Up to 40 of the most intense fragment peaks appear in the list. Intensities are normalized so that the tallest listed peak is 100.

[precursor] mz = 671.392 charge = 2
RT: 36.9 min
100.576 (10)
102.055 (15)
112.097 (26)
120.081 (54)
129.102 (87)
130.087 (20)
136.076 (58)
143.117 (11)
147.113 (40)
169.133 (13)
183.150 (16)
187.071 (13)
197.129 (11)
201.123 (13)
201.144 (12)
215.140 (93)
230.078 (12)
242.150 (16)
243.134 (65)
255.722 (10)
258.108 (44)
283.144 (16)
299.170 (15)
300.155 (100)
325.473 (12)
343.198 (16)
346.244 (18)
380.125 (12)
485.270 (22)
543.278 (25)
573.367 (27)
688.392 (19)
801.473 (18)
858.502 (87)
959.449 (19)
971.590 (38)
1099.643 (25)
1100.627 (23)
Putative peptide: LEGALGIDNIAKK
ID confidence: 99%
Competing matches: none found
Mods: none; Formula: C59H104N16O19; Monoisotopic mass: 1340.7664 Da; Matched intensity: 67%; Cleavages seen: 9 of 12; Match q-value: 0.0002; Precursor neutral mass: 1340.769 Da; Stretches of unproven order: L1-E2, N9-I10, A11-K12
Identified fragments:
100.576 (10) = ?
102.055 (15) = imm(E)
112.097 (26) = ?
120.081 (54) = ?
129.102 (87) = y1-18
130.087 (20) = y1-17
136.076 (58) = ?
143.117 (11) = ?
147.113 (40) = y1
169.133 (13) = ?
183.150 (16) = ?
187.071 (13) = internal-EG
197.129 (11) = ?
201.123 (13) = ?
201.144 (12) = ?
215.140 (93) = a2
230.078 (12) = internal-DN
242.150 (16) = internal-GAL
243.134 (65) = b2
255.722 (10) = ?
258.108 (44) = internal-EGA
283.144 (16) = ?
299.170 (15) = internal-NIA
300.155 (100) = b3
325.473 (12) = ?
343.198 (16) = ?
346.244 (18) = y3
380.125 (12) = ?
485.270 (22) = ?
543.278 (25) = ?
573.367 (27) = y5
688.392 (19) = y6
801.473 (18) = y7
858.502 (87) = y8
959.449 (19) = ?
971.590 (38) = y9
1099.643 (25) = y11
1100.627 (23) = ?

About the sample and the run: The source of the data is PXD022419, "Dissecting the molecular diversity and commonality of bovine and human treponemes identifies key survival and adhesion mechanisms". Conditions of this sample: organism: Treponema pedis; material: cell pellet. Enzyme: trypsin. The spectra were recorded on Q Exactive.